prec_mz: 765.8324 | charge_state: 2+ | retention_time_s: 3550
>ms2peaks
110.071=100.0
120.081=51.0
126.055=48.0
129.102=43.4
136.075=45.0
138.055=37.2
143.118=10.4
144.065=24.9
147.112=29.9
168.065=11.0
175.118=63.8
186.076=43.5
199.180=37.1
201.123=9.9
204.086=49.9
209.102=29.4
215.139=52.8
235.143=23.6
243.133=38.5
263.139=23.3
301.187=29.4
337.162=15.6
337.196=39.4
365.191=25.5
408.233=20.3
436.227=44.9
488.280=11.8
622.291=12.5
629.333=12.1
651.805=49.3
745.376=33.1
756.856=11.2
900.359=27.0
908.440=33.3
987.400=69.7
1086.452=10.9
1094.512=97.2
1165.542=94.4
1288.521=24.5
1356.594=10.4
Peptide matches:
1. LESDVSAQMEYCR (fairly high)
PTMs: none
Formula: C62H99N17O24S2
Calculated monoisotopic mass: 1529.6490 Da
Precursor mass error: +0.8 ppm
Bonds covered: 5 of 12
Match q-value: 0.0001
Source protein: Fibrinogen beta chain (FGB, P02675)
Location: 212-224
Measured neutral mass: 1529.650 Da
Fragment assignments: 175.118 [y1], 900.359 [y7], 987.400 [y8], 1086.452 [y9], 1288.521 [y11], 243.133 [b2], 215.139 [a2], 136.075 [immonium Y]

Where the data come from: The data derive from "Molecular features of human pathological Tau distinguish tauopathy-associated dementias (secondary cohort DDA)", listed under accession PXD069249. Derived from Homo sapiens. Conditions of this sample: material: brain tissue, Brodmann area 39; extract: sarkosyl-insoluble fraction; clinical group: progressive supranuclear palsy. Proteins were digested with trypsin. Setup: Q Exactive HF, HCD.